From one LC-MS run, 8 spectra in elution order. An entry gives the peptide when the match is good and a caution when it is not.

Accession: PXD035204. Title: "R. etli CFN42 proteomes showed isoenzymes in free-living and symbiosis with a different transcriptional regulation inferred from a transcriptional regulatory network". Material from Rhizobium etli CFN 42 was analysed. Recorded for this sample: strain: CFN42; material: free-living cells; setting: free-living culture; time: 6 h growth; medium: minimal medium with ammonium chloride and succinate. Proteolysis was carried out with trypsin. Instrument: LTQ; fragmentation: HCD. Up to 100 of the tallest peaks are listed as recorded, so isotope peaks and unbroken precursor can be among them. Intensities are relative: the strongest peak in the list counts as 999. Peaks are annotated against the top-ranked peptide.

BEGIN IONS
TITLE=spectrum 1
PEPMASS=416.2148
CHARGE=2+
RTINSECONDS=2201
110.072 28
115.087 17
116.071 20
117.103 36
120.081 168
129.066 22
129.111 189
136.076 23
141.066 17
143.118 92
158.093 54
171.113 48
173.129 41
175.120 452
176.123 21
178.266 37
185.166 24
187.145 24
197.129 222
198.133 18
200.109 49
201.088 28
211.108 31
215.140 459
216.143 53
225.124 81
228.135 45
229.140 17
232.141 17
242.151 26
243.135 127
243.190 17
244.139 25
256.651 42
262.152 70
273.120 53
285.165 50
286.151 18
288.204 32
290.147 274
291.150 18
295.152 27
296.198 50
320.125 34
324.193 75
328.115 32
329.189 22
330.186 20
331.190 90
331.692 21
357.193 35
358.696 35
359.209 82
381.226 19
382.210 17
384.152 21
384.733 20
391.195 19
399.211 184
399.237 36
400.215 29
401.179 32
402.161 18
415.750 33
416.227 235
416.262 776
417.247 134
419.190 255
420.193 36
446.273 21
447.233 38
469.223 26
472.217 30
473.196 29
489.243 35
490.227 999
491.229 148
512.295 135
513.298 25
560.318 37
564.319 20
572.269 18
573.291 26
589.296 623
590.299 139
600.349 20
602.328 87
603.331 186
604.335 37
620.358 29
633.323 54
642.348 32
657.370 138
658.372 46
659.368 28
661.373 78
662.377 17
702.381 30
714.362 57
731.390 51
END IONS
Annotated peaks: 175.120 [y1] | 290.147 [y2] | 419.190 [y3] | 490.227 [y4] | 589.296 [y5] | 295.152 [y5²⁺] | 702.381 [y6] | 243.135 [b2] | 158.093 [y1-NH3] | 273.120 [y2-NH3] | 401.179 [y3-H2O] | 402.161 [y3-NH3] | 472.217 [y4-H2O] | 473.196 [y4-NH3] | 572.269 [y5-NH3] | 225.124 [b2-H2O] | 324.193 [b3-H2O] | 215.140 [a2] | 143.118 [int(VA-CO)] | 171.113 [int(VA)] | 201.088 [int(AE)] | 176.123 [y1 isotope] | 216.143 [a2 isotope] | 244.139 [b2 isotope] | 291.150 [y2 isotope] | 420.193 [y3 isotope] | 491.229 [y4 isotope] | 590.299 [y5 isotope]
Rank 1: ELVAEDR
Confidence: very likely, 95%
Elemental formula: C34H58N10O14; Calculated monoisotopic mass: 830.4134 Da; Cleavages seen: 6 of 6; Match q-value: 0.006; Protein's organism: Rhizobium etli

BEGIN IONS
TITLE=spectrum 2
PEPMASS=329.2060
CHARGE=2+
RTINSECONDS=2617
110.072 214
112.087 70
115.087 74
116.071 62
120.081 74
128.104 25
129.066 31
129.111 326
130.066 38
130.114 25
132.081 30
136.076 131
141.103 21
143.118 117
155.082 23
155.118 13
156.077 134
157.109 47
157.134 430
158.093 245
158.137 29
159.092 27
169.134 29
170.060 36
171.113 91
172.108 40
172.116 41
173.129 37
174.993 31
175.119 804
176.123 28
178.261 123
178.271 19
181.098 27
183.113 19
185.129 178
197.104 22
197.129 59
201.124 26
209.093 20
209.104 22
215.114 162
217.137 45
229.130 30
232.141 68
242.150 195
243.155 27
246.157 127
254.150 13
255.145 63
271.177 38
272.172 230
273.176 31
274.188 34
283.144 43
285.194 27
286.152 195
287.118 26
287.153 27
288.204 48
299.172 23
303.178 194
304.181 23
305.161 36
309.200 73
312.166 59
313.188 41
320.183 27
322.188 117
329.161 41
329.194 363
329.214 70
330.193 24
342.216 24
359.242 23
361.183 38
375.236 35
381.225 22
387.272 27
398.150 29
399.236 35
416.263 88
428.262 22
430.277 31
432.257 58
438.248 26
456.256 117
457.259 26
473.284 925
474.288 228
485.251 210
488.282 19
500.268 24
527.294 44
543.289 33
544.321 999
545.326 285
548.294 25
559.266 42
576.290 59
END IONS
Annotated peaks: 175.119 [y1] | 232.141 [y2] | 303.178 [y3] | 416.263 [y4] | 473.284 [y5] | 544.321 [y6] | 185.129 [b2] | 242.150 [b3] | 157.109 [y1-H2O] | 158.093 [y1-NH3] | 215.114 [y2-NH3] | 286.152 [y3-NH3] | 399.236 [y4-NH3] | 456.256 [y5-NH3] | 527.294 [y6-NH3] | 157.134 [a2] | 129.066 [int(AG)] | 143.118 [int(GL-CO)] | 171.113 [int(GL)] | 299.172 [int(GLAG)] | 313.188 [int(AGLA)] | 112.087 [imm R-NH3] | 158.137 [a2 isotope] | 176.123 [y1 isotope] | 243.155 [b3 isotope] | 287.153 [y3-NH3 isotope] | 304.181 [y3 isotope] | 457.259 [y5-NH3 isotope] | 474.288 [y5 isotope] | 545.326 [y6 isotope]
Rank 1: IAGLAGR
Confidence: very likely, 95%
Elemental formula: C28H52N10O8; Calculated monoisotopic mass: 656.3970 Da; Cleavages seen: 6 of 6; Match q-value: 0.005; Protein's organism: Rhizobium etli

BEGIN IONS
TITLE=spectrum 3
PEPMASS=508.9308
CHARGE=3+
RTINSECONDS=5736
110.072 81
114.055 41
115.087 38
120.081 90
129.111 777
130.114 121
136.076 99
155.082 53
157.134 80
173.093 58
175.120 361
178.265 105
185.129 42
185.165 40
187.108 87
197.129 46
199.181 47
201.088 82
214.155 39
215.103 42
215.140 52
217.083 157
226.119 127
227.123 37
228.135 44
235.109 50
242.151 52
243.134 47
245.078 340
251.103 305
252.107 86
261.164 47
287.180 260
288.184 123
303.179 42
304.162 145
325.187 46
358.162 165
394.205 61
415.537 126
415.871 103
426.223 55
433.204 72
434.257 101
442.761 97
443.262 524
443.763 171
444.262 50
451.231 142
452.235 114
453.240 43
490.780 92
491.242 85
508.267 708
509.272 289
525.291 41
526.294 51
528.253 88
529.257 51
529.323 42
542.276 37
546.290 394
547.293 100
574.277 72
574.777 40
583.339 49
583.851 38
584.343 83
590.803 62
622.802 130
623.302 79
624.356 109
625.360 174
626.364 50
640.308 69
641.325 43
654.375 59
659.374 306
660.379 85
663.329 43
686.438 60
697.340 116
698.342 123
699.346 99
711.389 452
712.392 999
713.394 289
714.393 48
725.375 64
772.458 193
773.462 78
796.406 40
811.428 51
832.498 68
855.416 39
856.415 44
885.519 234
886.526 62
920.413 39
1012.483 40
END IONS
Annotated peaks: no ion series assigned
Rank 1: unknown

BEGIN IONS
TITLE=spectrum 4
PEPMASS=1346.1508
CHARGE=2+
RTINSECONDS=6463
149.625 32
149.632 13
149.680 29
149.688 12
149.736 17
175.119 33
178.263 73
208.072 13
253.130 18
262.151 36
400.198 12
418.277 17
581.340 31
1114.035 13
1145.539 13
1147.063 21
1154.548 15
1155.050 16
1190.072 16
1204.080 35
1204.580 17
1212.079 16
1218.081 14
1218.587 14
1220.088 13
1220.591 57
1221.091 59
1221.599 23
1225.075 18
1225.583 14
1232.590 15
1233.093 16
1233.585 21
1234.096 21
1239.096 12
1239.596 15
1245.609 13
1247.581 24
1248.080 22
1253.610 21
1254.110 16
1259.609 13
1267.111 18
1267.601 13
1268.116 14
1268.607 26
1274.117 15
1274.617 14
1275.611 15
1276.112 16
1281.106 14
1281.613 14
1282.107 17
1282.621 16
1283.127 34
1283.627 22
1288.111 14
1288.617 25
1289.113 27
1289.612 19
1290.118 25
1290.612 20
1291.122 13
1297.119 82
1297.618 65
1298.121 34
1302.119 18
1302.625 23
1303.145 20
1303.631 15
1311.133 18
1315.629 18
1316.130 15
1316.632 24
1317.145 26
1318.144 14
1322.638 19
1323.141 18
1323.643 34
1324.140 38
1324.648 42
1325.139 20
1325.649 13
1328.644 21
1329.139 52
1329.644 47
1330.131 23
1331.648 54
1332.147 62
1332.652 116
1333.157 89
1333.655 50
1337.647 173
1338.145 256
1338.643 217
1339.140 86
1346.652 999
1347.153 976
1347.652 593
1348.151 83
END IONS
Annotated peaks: no ion series assigned
Rank 1: unidentified

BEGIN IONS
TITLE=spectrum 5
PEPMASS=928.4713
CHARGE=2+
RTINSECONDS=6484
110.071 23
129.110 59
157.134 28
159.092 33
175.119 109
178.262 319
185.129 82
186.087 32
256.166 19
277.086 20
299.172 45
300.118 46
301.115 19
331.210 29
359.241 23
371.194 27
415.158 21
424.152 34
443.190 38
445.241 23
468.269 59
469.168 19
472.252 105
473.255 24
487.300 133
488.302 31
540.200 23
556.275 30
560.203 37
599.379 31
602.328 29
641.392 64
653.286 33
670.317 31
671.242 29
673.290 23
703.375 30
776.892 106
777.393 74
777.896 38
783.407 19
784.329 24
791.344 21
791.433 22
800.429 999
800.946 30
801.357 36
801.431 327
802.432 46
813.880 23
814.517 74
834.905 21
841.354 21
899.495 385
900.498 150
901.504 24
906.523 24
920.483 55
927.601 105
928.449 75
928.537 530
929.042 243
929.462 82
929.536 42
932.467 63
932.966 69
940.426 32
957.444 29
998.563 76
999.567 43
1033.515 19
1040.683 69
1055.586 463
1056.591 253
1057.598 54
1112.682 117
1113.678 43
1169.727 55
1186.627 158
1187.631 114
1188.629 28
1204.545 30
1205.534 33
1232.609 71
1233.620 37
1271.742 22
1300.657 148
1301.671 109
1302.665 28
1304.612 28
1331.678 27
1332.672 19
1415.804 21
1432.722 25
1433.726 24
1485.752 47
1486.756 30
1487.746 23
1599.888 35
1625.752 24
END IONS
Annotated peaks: no ion series assigned
Rank 1: unidentified

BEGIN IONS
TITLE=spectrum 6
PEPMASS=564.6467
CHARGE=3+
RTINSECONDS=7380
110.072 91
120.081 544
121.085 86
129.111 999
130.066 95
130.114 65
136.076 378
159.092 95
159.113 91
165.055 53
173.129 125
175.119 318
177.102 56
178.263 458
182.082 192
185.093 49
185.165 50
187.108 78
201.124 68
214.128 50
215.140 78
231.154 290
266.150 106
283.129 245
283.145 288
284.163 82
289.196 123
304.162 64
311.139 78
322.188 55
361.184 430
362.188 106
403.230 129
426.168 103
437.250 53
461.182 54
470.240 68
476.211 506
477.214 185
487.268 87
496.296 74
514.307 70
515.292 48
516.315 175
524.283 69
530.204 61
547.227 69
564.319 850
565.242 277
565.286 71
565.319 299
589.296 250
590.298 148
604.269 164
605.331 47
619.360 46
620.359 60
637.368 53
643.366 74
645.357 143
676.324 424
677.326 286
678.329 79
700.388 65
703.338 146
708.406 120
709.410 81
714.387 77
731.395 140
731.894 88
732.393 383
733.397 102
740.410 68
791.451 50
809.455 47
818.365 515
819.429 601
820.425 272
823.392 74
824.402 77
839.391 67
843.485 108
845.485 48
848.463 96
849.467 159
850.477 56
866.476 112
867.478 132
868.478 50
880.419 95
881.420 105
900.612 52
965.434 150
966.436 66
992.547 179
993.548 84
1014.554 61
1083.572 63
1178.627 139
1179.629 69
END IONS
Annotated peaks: no ion series assigned
Rank 1: unknown
Several fragments fit a peptide of similar m/z: SVLHSLATGFSLDGER, 3+, precursor 563.63. Ions: 175.119 [y1] | 187.108 [b2] | 304.162 [y2] | 361.184 [y3] | 437.250 [b4] | 476.211 [y4] | 524.283 [b5] | 589.296 [y5] | 637.368 [b6] | 676.324 [y6] | 708.406 [b7] | 809.455 [b8] | 823.392 [y7] | 866.476 [b9] | 880.419 [y8]

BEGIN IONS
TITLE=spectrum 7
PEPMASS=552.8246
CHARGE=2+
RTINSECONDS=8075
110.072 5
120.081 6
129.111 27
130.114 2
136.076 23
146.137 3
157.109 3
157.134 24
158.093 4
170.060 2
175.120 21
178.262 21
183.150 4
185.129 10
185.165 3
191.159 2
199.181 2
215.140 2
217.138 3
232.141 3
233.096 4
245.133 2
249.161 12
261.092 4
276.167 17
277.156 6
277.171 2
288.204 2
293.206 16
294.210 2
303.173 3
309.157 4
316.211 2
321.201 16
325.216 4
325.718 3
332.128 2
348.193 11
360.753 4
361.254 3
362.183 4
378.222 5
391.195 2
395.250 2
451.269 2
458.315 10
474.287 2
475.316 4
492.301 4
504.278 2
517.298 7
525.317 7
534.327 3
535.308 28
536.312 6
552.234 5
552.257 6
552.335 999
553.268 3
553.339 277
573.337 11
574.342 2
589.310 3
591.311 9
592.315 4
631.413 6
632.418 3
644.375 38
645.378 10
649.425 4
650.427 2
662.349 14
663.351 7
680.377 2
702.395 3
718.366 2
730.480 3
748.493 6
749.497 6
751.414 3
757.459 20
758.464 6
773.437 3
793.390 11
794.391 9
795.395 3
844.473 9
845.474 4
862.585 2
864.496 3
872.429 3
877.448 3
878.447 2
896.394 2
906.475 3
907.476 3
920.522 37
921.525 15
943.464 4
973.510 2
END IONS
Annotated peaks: 175.120 [y1] | 288.204 [y2] | 458.315 [y4] | 573.337 [y5] | 644.375 [y6] | 757.459 [y7] | 920.522 [y8] | 185.129 [b2] | 348.193 [b3] | 157.109 [y1-H2O] | 158.093 [y1-NH3] | 157.134 [a2] | 136.076 [imm Y] | 574.342 [y5 isotope] | 645.378 [y6 isotope] | 758.464 [y7 isotope] | 921.525 [y8 isotope]
Rank 1: AIYLADGLLR
Confidence: near certain, 99%
Elemental formula: C51H85N13O14; Calculated monoisotopic mass: 1103.6339 Da; Cleavages seen: 7 of 9; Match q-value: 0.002; Protein's organism: Rhizobium etli

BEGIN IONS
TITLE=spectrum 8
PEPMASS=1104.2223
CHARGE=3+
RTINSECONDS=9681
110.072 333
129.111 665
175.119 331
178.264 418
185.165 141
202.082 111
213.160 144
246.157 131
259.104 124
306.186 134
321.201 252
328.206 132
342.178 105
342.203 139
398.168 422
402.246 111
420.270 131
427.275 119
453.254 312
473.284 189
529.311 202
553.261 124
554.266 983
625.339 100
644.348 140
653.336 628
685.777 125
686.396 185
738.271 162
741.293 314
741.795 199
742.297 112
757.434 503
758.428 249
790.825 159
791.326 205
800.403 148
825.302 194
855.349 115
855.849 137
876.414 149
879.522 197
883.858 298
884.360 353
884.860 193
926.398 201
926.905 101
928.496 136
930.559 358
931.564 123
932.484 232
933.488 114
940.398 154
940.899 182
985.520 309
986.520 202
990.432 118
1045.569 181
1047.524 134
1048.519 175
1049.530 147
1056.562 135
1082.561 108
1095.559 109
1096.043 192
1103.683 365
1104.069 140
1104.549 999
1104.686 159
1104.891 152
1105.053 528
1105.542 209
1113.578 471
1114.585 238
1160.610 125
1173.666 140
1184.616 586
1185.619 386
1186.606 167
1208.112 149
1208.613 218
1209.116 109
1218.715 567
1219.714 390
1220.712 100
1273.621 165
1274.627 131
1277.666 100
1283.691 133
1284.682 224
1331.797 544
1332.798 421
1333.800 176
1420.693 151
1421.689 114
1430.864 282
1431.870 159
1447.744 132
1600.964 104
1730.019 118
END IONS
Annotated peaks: no ion series assigned
Rank 1: unassigned